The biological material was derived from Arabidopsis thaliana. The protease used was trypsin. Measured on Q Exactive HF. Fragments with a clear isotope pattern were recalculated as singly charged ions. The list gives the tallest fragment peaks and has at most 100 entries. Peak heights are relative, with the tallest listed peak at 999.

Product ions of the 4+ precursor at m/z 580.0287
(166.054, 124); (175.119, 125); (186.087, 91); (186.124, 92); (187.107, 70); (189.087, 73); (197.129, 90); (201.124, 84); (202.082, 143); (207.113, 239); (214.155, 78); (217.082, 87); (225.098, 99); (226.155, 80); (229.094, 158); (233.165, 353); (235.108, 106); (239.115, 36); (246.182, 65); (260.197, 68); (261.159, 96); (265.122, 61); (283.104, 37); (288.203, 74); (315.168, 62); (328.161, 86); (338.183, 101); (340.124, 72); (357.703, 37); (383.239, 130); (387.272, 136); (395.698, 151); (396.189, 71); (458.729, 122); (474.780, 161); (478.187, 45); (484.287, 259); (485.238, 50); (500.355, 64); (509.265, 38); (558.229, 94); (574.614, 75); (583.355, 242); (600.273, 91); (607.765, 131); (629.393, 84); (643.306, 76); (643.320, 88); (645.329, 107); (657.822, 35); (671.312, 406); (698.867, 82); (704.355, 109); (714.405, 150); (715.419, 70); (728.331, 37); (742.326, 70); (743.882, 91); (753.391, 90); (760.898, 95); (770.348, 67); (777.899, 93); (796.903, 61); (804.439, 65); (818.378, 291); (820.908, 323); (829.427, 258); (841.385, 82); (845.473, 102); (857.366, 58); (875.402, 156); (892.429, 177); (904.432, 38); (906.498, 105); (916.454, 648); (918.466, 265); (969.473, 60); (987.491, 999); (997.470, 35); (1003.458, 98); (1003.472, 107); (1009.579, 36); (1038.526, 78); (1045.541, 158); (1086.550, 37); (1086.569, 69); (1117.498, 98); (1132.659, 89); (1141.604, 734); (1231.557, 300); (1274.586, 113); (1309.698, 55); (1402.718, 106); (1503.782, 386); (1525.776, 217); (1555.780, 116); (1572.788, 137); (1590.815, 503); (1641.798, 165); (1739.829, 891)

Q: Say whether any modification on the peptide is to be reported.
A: None to report.

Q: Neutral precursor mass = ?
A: Neutral mass = 4 × (m/z − 1.00728) = 2316.086 Da.

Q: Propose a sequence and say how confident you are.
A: FISHDAFGQNNVASDMVTHVK (prob. 99%)

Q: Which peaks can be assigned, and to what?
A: 246.182: y2 +VK, 383.239: y3 +H, 484.287: y4 +T, 583.355: y5 +V, 714.405: y6 +M, 357.703: y6^2+, 829.427: y7 +D, 916.454: y8 +S, 458.729: y8^2+, 987.491: y9 +A, 1086.569: y10 +V, 657.822: y12^2+ +NN, 261.159: b2 +FI, 600.273: b5 +SHD, 671.312: b6 +A, 818.378: b7 +F, 875.402: b8 +G, 1003.458: b9 +Q, 1117.498: b10 +N, 1231.557: b11 +N, 969.473: y9-H2O, 485.238: y9-H2O^2+, 607.765: b11-NH3^2+, 233.165: a2, 643.320: a6, 328.161: internal NNV, 338.183: internal ISH, 340.124: internal SHD

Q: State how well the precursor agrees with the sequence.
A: The theoretical m/z is 580.0312, which gives an error of -4.3 ppm.